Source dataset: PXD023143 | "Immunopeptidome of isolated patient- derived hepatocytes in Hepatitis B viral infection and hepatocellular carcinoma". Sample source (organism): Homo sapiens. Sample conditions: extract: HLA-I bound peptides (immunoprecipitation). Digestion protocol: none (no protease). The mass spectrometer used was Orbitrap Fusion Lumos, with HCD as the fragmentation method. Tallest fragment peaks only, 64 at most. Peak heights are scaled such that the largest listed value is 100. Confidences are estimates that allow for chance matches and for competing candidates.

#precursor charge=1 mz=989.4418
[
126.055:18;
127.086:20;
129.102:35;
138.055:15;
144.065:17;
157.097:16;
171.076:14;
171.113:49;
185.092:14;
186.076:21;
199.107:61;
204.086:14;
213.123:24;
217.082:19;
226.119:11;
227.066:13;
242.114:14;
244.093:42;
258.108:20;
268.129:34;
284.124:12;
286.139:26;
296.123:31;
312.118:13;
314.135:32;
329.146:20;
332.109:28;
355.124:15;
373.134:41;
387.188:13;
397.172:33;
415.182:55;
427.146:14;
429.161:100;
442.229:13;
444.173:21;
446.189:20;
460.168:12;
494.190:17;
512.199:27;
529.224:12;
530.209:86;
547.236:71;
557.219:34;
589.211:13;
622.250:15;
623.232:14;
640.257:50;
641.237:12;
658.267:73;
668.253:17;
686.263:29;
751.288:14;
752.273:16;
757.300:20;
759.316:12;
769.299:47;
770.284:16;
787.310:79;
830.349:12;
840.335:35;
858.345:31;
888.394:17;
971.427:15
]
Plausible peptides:
#1 TPSEDQEAL [99%]
Modified residues: none
Formula: C40H64N10O19
Calculated mass: 988.4349 Da
Source protein: Lysine-specific demethylase 2B (KDM2B, Q8NHM5)
Protein's organism: Homo sapiens
Peak assignments: internal-PS-28 at 157.097; a2 at 171.113; internal-PS at 185.092; b2 at 199.107; internal-SE at 217.082; internal-DQ at 244.093; internal-QE at 258.108; b3 at 286.139; internal-PSE-18 at 296.123; internal-PSE at 314.135; internal-QEA at 329.146; internal-SED at 332.109; internal-EDQ-18 at 355.124; internal-EDQ at 373.134; a4 at 387.188; b4-18 at 397.172; b4 at 415.182; internal-PSED at 429.161; y4-18 at 442.229; internal-DQEA at 444.173; internal-SEDQ at 460.168; b5-18 at 512.199; b5 at 530.209; internal-PSEDQ at 557.219; b6-18 at 640.257; b6-17 at 641.237; b6 at 658.267; internal-PSEDQE at 686.263; a7 at 759.316; b7-18 at 769.299; b7-17 at 770.284; b7 at 787.310; a8 at 830.349; b8-18 at 840.335; b8 at 858.345; y8 at 888.394; precursor-18 at 971.427